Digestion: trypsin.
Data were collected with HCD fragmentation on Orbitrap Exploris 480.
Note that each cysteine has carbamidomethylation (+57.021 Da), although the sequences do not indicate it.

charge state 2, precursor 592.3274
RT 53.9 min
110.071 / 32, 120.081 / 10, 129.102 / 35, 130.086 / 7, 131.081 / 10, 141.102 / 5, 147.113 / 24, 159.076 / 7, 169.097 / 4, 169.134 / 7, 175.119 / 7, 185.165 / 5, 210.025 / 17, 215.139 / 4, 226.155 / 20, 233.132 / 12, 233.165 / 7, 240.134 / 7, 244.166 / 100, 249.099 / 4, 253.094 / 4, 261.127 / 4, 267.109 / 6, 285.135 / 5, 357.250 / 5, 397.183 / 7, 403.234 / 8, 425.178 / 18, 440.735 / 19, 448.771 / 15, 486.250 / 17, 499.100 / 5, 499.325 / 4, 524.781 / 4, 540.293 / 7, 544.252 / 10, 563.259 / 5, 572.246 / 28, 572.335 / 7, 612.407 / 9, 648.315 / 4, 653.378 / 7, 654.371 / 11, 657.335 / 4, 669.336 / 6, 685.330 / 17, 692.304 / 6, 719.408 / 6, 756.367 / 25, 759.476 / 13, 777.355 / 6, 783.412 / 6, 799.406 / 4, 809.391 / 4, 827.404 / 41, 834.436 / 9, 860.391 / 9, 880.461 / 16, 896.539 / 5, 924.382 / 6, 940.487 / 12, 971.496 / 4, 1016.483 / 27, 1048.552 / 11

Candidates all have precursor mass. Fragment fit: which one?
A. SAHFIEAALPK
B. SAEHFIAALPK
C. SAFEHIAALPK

Candidate B: SAEHFIAALPK. Totals of matched b and y ions: 9 for A, 15 for B and 11 for C.

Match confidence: near certain
Peak labels: 147.113 -> y1; 244.166 -> y2; 357.250 -> y3; 499.325 -> y5; 612.407 -> y6; 759.476 -> y7; 896.539 -> y8; 448.771 -> y8++; 159.076 -> b2; 425.178 -> b4; 572.246 -> b5; 685.330 -> b6; 756.367 -> b7; 827.404 -> b8; 940.487 -> b9; 129.102 -> y1-H2O; 130.086 -> y1-NH3; 226.155 -> y2-H2O; 540.293 -> y10-NH3++; 809.391 -> b8-H2O; 131.081 -> a2; 397.183 -> a4; 544.252 -> a5; 657.335 -> a6; 799.406 -> a8; 249.099 -> int. EH-H2O; 267.109 -> int. EH; 285.135 -> int. HF; 403.234 -> int. FIAA; 110.071 -> imm. H; 120.081 -> imm. F